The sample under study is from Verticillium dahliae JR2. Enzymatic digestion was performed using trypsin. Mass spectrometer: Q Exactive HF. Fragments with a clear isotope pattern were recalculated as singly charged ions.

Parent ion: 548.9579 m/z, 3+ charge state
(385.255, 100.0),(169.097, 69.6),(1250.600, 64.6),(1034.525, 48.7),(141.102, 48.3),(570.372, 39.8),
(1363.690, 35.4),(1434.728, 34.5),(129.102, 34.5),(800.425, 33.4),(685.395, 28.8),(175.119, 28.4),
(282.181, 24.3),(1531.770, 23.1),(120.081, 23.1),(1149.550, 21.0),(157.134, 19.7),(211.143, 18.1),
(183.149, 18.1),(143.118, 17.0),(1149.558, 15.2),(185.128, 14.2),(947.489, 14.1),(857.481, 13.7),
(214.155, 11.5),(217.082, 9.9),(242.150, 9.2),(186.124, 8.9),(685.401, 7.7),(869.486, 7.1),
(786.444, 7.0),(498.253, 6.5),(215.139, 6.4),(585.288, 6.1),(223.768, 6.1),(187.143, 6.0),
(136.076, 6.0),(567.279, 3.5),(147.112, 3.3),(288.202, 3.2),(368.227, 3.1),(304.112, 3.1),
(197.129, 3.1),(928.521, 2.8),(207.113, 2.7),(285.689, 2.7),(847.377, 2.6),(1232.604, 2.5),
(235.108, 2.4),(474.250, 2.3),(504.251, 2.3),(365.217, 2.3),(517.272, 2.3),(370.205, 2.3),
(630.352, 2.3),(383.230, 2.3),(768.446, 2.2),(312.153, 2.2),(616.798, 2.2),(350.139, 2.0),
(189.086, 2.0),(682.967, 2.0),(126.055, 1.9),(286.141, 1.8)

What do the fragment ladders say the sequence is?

Charge 3+ and m/z 548.9579 put the neutral mass of the precursor at 1643.852 Da.

Take water plus a proton (19.018) as the start and read the y series from the C-terminus:
y1 175.119: +156.101 = R
y2 288.202: +113.083 = L/I
y3 385.255: +97.053 = P
y5 570.372: +185.117 = a gap that may be G + K (this step gives no order)
y6 685.401: +115.029 = D
y7 800.425: +115.024 = D
y8 947.489: +147.064 = F
y9 1034.525: +87.036 = S
y10 1149.550: +115.025 = D
y11 1250.600: +101.050 = T
y12 1363.690: +113.090 = L/I
y13 1434.728: +71.038 = A
y14 1531.770: +97.042 = P
Whole peptide (MH+) minus the last y ion: 113.09 = L/I

b series read N-terminus first; origin at a proton (1.007):
b2 211.143: +210.136 = a gap that may be L/I + P (this step gives no order)
b3 282.181: +71.038 = A

Partial sequence: LPALTDSFDD[185.117]PLR. Leu and Ile weigh the same, so both are written L.

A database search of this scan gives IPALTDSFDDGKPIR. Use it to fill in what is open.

The gap of 185.117 is GK, calculated 185.116.
The whole peptide comes to 1643.852 Da, against 1643.852 measured.

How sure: almost certain, 99%
Labelled peaks:
  175.119 y(1) +R
  288.202 y(2) +I
  385.255 y(3) +P
  570.372 y(5) +GK
  285.689 y(5)²⁺
  685.401 y(6) +D
  800.425 y(7) +D
  947.489 y(8) +F
  474.250 y(8)²⁺
  1034.525 y(9) +S
  1149.550 y(10) +D
  1250.600 y(11) +T
  1363.690 y(12) +L
  1434.728 y(13) +A
  1531.770 y(14) +P
  211.143 b(2) +IP
  282.181 b(3) +A
  368.227 y(3)-NH3
  616.798 y(11)-H2O²⁺
  183.149 a(2)
  141.102 int. PA-CO
  157.134 int. AL-CO
  169.097 int. PA
  185.128 int. AL
  186.124 int. GK
  187.143 int. LT-CO
  189.086 int. TD-CO
  197.129 int. LT-H2O
  207.113 int. SF-CO
  215.139 int. LT
  217.082 int. TD
  235.108 int. SF
  304.112 int. TDS
  383.230 int. PALT
  498.253 int. PALTD
  585.288 int. PALTDS
  120.081 immonium F